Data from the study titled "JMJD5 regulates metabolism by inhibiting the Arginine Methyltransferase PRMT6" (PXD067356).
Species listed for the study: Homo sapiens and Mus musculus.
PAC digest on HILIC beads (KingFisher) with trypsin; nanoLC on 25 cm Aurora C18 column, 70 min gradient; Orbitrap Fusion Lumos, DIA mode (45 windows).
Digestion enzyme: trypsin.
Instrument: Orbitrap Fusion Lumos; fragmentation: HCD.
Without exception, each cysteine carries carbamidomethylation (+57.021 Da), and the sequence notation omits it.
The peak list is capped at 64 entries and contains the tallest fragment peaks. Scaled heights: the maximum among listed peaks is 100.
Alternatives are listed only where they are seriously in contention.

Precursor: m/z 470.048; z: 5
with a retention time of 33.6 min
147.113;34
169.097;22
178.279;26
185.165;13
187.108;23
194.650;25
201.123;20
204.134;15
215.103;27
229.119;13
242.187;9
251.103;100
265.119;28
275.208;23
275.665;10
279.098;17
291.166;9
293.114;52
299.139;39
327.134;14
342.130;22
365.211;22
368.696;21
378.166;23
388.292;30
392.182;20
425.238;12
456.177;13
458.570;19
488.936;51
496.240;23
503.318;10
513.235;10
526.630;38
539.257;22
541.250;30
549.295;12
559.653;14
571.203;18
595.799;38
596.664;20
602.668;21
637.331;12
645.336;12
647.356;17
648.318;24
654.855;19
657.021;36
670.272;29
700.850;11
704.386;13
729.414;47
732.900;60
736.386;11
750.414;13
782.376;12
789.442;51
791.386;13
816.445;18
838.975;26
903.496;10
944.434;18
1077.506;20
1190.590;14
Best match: VDYYEVLGVQRHASPEDIKK
Posterior probability: 0.99
Lower-ranked matches: none found
PTMs: none; Chemical formula: C105H164N28O33; Calculated monoisotopic mass: 2345.2016 Da; Share of listed intensity explained: 68%; Bond coverage: 14 of 19; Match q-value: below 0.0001; Observed mass: 2345.204 Da
Fragment ions: 147.11 y1+; 187.11 a2+; 194.65 y3++; 201.12 internal EV-CO; 215.10 b2+; 229.12 internal EV; 242.19 internal IK; 251.10 internal DY-CO; 265.12 internal YE-CO; 275.21 y2+; 279.10 internal DY; 293.11 internal YE; 299.14 internal YY-CO; 327.13 internal YY; 342.13 internal PED; 365.21 y6++; 378.17 b3+; 388.29 y3+; 392.18 internal YEV; 456.18 internal YYE; 488.94 y13+++; 503.32 y4+; 526.63 y14+++; 559.65 y15+++; 571.20 internal DYYE; 602.67 y16+++; 654.86 y11++; 657.02 y17+++; 670.27 b5+; 704.39 y12++; 729.41 y6+; 732.90 y13++; 789.44 y14++; 816.45 y7+; 838.98 y15++; 903.50 y16++